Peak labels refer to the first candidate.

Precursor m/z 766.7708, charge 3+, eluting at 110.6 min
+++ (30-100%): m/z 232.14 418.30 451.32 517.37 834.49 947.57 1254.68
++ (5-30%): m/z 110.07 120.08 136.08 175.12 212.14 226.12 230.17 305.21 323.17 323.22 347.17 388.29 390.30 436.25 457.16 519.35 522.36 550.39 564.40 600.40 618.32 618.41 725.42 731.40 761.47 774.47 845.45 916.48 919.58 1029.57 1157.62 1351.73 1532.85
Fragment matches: 175.12 is y1, 232.14 is y2, 347.17 is y3, 618.32 is y6, 731.40 is y7, 845.45 is y8, 916.48 is y9, 1029.57 is y10, 1157.62 is y11, 1254.68 is y12, 1351.73 is y13, 418.30 is b1, 517.37 is b2, 618.41 is b3, 834.49 is b5, 947.57 is b6, 600.40 is b3-H2O, 390.30 is a1, 919.58 is a6, 226.12 is internal PQ, 323.17 is internal PPQ, 436.25 is internal LPPQ, 305.21 is tag ion
Candidates:
1. [TMTpro]-LVTTDLPPQLANLTVAN[Deamidated]GR | 99%
PTMs: a TMTpro tag on the N-terminus and deamidation on N17
Molecular formula: C95[13C]7H173N25[15N]2O32
Share of listed intensity explained: 71%
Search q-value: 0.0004
Taxon: Mus musculus
Measured neutral mass: 2297.291 Da

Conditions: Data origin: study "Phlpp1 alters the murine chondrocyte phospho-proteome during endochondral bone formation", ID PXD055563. organism=Mus musculus. Sample details: material: chondrocytes; extract: total protein (unenriched); fraction: 09. The digestion used trypsin. The instrument was Orbitrap Fusion Lumos.